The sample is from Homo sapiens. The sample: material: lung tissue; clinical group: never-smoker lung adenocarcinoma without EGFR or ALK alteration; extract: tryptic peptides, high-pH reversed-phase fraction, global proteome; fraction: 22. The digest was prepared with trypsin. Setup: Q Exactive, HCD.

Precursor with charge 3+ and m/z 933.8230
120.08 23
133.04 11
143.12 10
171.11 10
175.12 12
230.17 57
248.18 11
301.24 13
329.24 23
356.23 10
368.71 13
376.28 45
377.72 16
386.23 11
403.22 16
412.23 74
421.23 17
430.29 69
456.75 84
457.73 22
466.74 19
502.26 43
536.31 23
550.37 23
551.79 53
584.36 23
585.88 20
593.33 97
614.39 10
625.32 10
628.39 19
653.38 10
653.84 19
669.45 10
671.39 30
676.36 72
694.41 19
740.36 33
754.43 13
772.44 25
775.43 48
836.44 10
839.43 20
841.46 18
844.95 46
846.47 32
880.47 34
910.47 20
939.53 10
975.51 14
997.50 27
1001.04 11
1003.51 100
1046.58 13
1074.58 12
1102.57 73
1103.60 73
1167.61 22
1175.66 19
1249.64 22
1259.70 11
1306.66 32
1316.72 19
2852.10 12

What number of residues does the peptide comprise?
Residue count: 24.

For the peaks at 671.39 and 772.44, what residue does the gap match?
It works out to 101.05, which fits threonine (T) (residue mass 101.05).

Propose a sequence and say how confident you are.
- [+229.1629]-VTPGSTC[+57.0215]AVFGLGGVGLSAVM[+15.9949]GC[+57.0215]K[+229.1629]: 99%

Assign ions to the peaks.
1003.51 is b8 | 593.33 is y3 | 1102.57 is b9 | 676.36 is y4-CH4SO | 430.29 is b2 | 230.17 is cleaved tag | 775.43 is y5-CH4SO | 376.28 is y1 | 740.36 is y4 | 846.47 is y6-CH4SO | 1306.66 is b11 | 671.39 is b5 | 997.50 is y7 | 772.44 is b6 | 584.36 is b4 | 120.08 is imm(F) | 329.24 is b1 | 536.31 is y2 | 1249.64 is b10 | 1167.61 is y9 | 910.47 is y6 | 839.43 is y5 | 1316.72 is y12-CH4SO | 653.84 is y11-NH3++ | 975.51 is a8 | 301.24 is a1 | 754.43 is b6-H2O | 1046.58 is y8-CH4SO | 1074.58 is a9 | 133.04 is imm(C(cam)) | 1259.70 is y11-CH4SO | 171.11 is internal AV | 625.32 is y10-NH3++ | 653.38 is b5-H2O | 143.12 is internal AV-CO

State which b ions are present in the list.
b1, b2, b4, b5, b6, b8, b9, b10 and b11.